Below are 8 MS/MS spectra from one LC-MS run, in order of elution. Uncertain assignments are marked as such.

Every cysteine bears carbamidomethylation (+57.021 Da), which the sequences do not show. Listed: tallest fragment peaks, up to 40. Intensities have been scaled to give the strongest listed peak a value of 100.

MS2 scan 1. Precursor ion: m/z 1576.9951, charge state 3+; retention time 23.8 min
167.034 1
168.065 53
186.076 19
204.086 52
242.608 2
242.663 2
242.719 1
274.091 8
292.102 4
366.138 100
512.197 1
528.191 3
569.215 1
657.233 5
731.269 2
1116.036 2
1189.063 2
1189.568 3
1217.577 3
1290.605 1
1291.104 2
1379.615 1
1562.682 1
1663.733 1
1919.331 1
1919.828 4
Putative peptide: not identified

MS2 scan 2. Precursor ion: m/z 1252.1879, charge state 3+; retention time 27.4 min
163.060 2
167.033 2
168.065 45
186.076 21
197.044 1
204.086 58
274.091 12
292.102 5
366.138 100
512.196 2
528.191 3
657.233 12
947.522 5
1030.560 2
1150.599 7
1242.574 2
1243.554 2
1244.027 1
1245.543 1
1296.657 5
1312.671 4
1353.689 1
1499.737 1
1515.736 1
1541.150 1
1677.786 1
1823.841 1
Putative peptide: no reliable match

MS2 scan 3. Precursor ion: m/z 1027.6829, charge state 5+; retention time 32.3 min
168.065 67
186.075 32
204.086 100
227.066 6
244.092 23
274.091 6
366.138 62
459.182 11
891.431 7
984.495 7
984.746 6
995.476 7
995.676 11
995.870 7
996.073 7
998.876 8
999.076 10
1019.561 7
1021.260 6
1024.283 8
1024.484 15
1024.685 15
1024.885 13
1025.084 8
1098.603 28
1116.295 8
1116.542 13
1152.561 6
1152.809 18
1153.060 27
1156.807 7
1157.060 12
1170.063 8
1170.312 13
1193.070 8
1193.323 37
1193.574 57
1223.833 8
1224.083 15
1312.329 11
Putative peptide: no peptide assigned

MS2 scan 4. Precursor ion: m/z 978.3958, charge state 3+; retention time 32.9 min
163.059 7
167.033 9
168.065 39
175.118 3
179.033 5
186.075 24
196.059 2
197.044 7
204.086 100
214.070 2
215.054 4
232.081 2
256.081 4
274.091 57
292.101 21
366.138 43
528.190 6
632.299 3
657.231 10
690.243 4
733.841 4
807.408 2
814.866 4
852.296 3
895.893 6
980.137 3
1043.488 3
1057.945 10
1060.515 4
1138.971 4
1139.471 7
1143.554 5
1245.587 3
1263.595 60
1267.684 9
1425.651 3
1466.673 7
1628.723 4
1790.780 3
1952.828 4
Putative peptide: no peptide assigned

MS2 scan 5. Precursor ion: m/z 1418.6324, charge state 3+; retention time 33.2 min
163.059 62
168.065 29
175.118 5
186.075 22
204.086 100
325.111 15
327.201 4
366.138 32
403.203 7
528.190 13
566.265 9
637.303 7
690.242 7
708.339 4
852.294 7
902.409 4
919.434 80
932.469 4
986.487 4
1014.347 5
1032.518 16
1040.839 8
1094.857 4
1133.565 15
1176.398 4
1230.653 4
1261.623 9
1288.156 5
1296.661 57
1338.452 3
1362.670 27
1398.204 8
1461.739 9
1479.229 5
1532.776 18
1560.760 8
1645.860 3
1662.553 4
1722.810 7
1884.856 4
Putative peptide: VN[Glycan:HexNAc2Hex9]LTTNTIAVTQTLPNAAYNNR (strong)
Calculated monoisotopic mass: 4252.8739 Da
Cleavages seen: 14 of 21
Fragment matches:
- 175.12: y1
- 403.20: y3
- 566.27: y4
- 637.30: y5
- 708.34: y6
- 919.43: y8
- 1032.52: y9
- 1133.57: y10
- 1261.62: y11
- 1362.67: y12
- 1461.74: y13
- 1532.78: y14
- 1645.86: y15
- 327.20: b3
- 902.41: y8-NH3
- 168.07: ox HexNAc-2H2O
- 186.08: ox HexNAc-H2O
- 204.09: ox HexNAc
- 366.14: ox HexHexNAc
- 528.19: ox Hex2HexNAc
- 932.47: Y2^3
- 986.49: Y3^3
- 1296.66: Y1^2
- 1398.20: Y2^2
- 1479.23: Y3^2

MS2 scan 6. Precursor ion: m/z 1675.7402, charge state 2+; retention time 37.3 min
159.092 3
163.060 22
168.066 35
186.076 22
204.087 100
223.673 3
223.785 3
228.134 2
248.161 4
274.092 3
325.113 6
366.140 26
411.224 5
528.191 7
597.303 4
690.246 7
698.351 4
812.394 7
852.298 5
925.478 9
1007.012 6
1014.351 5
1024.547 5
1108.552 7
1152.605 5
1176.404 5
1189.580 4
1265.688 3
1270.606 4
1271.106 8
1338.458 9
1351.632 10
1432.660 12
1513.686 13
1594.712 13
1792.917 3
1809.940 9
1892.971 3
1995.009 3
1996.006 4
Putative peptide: LN[Glycan:HexNAc2Hex7]DTTLQVLNTWYTK (strong)
Calculated monoisotopic mass: 3349.4594 Da
Cleavages seen: 10 of 14
Fragment matches:
- 248.16: y2
- 411.22: y3
- 597.30: y4
- 698.35: y5
- 812.39: y6
- 925.48: y7
- 1024.55: y8
- 1152.61: y9
- 1265.69: y10
- 228.13: b2
- 168.07: ox HexNAc-2H2O
- 186.08: ox HexNAc-H2O
- 204.09: ox HexNAc
- 366.14: ox HexHexNAc
- 528.19: ox Hex2HexNAc
- 1007.01: Y1^2
- 1108.55: Y2^2
- 1189.58: Y3^2
- 1270.61: Y4^2
- 1351.63: Y5^2
- 1809.94: Y0
- 159.09: immonium W
- 1271.11: Y4^2 M+1

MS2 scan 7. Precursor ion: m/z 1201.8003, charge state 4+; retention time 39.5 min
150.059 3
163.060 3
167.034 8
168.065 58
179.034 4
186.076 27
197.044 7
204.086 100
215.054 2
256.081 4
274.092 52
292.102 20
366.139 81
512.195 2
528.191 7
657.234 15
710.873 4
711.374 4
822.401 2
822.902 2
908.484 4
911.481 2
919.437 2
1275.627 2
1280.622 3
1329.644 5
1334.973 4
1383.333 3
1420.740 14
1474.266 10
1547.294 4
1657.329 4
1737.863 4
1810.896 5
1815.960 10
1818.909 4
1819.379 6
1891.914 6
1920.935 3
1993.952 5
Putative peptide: none found

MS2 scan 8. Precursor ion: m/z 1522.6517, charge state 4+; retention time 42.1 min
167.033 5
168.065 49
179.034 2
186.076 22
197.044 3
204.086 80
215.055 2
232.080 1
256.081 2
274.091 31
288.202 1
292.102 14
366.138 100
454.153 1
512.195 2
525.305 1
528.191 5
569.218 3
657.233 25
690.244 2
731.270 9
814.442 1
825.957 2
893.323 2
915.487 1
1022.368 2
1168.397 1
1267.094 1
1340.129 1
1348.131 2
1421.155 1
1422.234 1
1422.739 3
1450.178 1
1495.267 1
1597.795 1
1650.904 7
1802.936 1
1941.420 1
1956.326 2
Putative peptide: unidentified

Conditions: Proteins were subjected to digestion with trypsin. Fragmentation mode: HCD.